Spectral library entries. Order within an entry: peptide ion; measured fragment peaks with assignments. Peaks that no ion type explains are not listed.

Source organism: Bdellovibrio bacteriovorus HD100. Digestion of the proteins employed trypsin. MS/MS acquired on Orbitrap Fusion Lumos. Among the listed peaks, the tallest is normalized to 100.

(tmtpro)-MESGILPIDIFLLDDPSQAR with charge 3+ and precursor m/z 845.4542
[261.16, 11] [IF internal], [326.17, 72] [PID internal], [439.25, 19] [LPID internal], [541.27, 11] [y5-NH3], [558.30, 100] [y5], [673.32, 12] [y6], [709.35, 31] [b4], [788.35, 25] [y7]
[822.43, 77] [b5], [901.43, 25] [y8], [935.52, 97] [b6], [1161.59, 15] [y10], [1389.69, 12] [y12]
Est. probability: 0.99

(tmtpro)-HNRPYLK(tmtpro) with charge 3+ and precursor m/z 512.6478
[221.64, 11] [b1(2+)], [305.21, 39] [whole tag], [348.20, 93] [b3-NH3(2+)], [356.71, 58] [b3(2+)], [396.73, 13] [b4-NH3(2+)], [414.28, 16] [a1], [442.27, 36] [b1], [451.32, 91] [y1]
[478.26, 19] [b5-NH3(2+)], [486.77, 13] [b5(2+)], [506.97, 16] [precursor-NH3(3+)], [556.31, 19] [b2], [564.40, 53] [y2], [712.42, 14] [b3], [727.47, 31] [y3], [824.52, 100] [y4]
[1057.62, 11] [a6], [1085.62, 8] [b6]
Est. probability: 0.99